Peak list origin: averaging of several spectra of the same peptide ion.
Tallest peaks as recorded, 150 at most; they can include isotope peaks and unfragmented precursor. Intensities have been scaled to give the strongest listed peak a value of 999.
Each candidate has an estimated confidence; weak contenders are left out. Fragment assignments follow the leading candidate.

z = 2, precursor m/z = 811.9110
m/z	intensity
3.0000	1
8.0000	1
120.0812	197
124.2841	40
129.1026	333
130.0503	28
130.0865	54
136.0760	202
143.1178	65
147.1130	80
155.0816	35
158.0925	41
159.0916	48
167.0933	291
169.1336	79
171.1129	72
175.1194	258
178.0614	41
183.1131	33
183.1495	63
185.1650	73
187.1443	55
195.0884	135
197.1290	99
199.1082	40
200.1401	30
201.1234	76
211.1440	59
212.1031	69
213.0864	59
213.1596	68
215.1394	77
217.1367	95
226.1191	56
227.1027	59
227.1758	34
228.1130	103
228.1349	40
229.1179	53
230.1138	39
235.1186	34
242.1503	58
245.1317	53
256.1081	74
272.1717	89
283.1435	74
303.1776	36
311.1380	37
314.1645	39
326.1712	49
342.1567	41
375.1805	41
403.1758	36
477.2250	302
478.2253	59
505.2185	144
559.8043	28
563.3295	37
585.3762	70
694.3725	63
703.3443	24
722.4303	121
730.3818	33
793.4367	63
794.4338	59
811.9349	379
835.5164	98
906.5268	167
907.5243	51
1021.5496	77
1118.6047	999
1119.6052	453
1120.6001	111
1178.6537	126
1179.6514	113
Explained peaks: 175.1194: y1 +R; 303.1776: y2 +Q; 563.3295: y4 +FI; 694.3725: y5 +M; 793.4367: y6 +V; 906.5268: y7 +L; 1021.5496: y8 +D; 1118.6047: y9 +P; 559.8043: y9(2+); 730.3818: y12(2+) +FGH; 311.1380: b2 +YF; 505.2185: b4 +GH; 158.0925: y1-NH3; 283.1435: a2; 477.2250: a4; 326.1712: internal PDL; 342.1567: internal FGH; 703.3443: internal PDLVMF; 120.0812: imm. F; 136.0760: imm. Y; 478.2253: a4 iso1; 794.4338: y6 iso1; 907.5243: y7 iso1; 1119.6052: y9 iso1; 1120.6001: y9 iso2
What it could be:
1) YFGHPDLVMFIQR, probability 99%
Chemical formula: C77H111N19O18S
Cleavages seen: 10 of 12
Source protein: Penicillin-insensitive murein endopeptidase (mepA, P0C0T5)
Residues: 68-80
Order taken from the database: G3-H4, F10-I11

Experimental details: The sample comes from Escherichia coli. Acquired with HCD fragmentation.